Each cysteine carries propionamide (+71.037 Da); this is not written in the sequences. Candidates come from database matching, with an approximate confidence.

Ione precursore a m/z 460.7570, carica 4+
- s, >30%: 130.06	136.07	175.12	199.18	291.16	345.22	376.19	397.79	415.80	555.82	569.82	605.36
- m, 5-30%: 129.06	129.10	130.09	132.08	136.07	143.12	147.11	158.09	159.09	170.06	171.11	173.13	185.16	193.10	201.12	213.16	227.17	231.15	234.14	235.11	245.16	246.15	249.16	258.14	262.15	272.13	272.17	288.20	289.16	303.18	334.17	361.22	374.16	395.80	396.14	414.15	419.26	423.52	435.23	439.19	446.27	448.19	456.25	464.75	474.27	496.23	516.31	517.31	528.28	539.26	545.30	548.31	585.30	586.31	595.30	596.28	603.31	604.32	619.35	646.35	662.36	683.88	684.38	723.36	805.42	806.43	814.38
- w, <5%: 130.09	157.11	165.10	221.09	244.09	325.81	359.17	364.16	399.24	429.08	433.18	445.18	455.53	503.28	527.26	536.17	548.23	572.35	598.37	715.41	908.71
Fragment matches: [(157.11, "y(1)-H2O"), (158.09, "y(1)-NH3"), (175.12, "y(1)"), (288.20, "y(2)"), (345.22, "y(3)"), (399.24, "b(3)"), (456.25, "b(11)+++"), (464.75, "b(7)++"), (474.27, "y(4)"), (528.28, "b(4)"), (569.82, "b(9)++"), (585.30, "y(5)-H2O"), (603.31, "y(5)"), (619.35, "b(10)++"), (683.88, "b(11)++"), (684.38, "b(11)++ M+1")]
Best match: RLEEMLRPLVEEGLR
Probability: 99%
Modified residues: none | Formula: C79H138N24O24S | Precursor error: -2.6 ppm | Share of listed intensity explained: 21% | Bond coverage: 9 of 14 | Organism: Homo sapiens | Order not shown by the fragments: R1-E3, M5-R7, P8-L9

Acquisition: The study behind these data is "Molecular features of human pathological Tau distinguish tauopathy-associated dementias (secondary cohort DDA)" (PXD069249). The material is from Homo sapiens. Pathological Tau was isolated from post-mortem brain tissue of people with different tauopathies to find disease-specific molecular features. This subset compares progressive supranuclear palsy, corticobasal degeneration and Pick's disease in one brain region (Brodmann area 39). Experimental condition: material: brain tissue, Brodmann area 39; extract: sarkosyl-insoluble fraction; clinical group: progressive supranuclear palsy. Protease: trypsin. Mass spectrometer: Q Exactive HF. Fragmentation method: HCD.